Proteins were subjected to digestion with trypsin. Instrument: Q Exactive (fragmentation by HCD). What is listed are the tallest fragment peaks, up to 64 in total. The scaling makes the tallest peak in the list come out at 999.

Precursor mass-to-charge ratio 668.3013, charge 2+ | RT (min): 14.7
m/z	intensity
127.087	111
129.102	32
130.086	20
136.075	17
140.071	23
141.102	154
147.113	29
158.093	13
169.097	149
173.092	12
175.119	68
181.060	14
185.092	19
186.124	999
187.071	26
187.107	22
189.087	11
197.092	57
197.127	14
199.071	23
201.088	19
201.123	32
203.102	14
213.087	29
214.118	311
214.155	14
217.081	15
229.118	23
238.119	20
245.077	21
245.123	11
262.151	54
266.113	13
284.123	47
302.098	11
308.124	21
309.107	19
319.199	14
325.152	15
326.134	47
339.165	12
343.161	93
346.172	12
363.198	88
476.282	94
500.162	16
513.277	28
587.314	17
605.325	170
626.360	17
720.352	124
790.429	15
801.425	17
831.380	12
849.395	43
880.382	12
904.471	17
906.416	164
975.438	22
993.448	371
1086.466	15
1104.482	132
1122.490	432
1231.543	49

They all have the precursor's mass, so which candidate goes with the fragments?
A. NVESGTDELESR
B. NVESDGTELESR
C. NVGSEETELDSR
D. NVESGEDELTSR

D = NVESGEDELTSR. Matched fragment ions of the b and y series: 8 for A, 7 for B, 6 for C and 12 for D.

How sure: probable
Fragment assignments:
158.093 → y_1-NH3
175.119 → y_1
186.124 → a_2
187.071 → int. GE
189.087 → int. TS
197.092 → b_2-NH3
199.071 → int. ES-H2O
201.123 → int. VE-CO
214.118 → b_2
217.081 → int. ES
229.118 → int. VE
245.077 → int. ED
245.123 → y_2-NH3
262.151 → y_2
302.098 → int. GED
325.152 → b_3-H2O
326.134 → b_3-NH3
343.161 → b_3
346.172 → y_3-NH3
363.198 → y_3
476.282 → y_4
587.314 → y_5-H2O
605.325 → y_5
720.352 → y_6
831.380 → y_7-H2O
849.395 → y_7
906.416 → y_8
975.438 → y_9-H2O
993.448 → y_9
1104.482 → y_10-H2O
1122.490 → y_10